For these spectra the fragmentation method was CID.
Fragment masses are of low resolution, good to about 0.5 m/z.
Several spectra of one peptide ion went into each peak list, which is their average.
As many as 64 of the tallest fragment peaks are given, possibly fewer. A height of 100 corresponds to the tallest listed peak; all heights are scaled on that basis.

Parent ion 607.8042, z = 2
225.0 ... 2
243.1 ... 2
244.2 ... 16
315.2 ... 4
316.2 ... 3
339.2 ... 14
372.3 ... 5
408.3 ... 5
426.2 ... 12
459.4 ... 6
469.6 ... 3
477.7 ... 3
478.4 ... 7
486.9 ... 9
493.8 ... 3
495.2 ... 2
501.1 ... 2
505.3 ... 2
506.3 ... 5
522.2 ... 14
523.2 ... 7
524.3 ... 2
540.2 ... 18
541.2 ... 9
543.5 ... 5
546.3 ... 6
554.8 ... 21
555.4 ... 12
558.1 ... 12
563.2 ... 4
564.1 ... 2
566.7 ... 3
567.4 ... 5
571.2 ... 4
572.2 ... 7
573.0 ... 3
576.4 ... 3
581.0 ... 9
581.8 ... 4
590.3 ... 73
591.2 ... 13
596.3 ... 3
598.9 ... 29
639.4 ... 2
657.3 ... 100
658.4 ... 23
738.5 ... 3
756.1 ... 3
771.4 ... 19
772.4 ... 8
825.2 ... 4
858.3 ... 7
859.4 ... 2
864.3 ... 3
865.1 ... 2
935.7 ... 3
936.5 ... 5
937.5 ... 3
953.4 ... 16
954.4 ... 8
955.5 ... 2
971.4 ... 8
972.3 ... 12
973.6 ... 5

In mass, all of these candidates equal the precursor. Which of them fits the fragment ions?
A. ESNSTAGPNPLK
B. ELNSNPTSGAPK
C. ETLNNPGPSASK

ELNSNPTSGAPK, candidate B. The number of matched b and y ions is 4 for A, 14 for B and 3 for C.

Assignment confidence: firm, 99%
Explained peaks:
- b2-H2O, 225.0
- b2, 243.1
- y2, 244.2
- y3, 315.2
- b3-H2O, 339.2
- y4, 372.3
- b4-H2O, 426.2
- y5, 459.4
- y10^2, 486.9
- b5-H2O, 540.2
- b5, 558.1
- precursor-H2O^2, 598.9
- y7-H2O, 639.4
- y7, 657.3
- y7 13C, 658.4
- y8, 771.4
- y8 13C, 772.4
- y9, 858.3
- y9 13C, 859.4
- b10-H2O, 953.4
- b10, 971.4
- y10, 972.3